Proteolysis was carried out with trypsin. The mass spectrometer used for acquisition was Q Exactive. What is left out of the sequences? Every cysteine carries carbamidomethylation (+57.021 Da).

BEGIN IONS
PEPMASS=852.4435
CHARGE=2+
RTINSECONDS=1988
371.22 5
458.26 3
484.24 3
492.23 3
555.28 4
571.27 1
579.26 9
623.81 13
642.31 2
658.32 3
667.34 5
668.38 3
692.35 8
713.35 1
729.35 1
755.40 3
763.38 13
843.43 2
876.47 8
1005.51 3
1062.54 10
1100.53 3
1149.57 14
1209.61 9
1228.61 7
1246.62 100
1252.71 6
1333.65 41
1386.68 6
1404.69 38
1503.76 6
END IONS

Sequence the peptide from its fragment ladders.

The precursor at m/z 852.4435, charge 2+, has a neutral mass of 1702.872 Da.

y ladder, starting at 19.018 for water plus a proton, read from the C-terminus:
y? 492.23: +473.21 = a gap of unknown composition
y? 579.26: +87.03 = S
y? 692.35: +113.09 = L/I
y? 763.38: +71.03 = A
y? 876.47: +113.09 = L/I
y? 1005.51: +129.04 = E
y? 1062.54: +57.03 = G
y? 1149.57: +87.03 = S
y? 1246.62: +97.05 = P
y? 1333.65: +87.03 = S
y? 1404.69: +71.04 = A
y? 1503.76: +99.07 = V
The last y ion falls 200.12 short of MH+, which corresponds to a gap that fits L/I + S, or T + V (order open)

What the steps support is [200.12 Da]VASPSGELALS[473.21 Da]; they leave the rest open. L is written for L/I.

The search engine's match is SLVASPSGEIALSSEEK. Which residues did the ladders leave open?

- SL: calculated 200.116, observed 200.12
- SEEK: calculated 473.212, observed 473.21
Calculated mass 1702.863 Da; observed 1702.872 Da.

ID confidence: firm, 99%
Ion assignments: {"b5": 458.26, "y4": 492.23, "PSGEIA internal": 555.28, "y5": 579.26, "y12(2+)": 623.81, "y13-H2O(2+)": 658.32, "y13(2+)": 667.34, "y6": 692.35, "y7": 763.38, "y8": 876.47, "y9": 1005.51, "y10": 1062.54, "y11": 1149.57, "y12-H2O": 1228.61, "y12": 1246.62, "y13": 1333.65, "y14-H2O": 1386.68, "y14": 1404.69, "y15": 1503.76}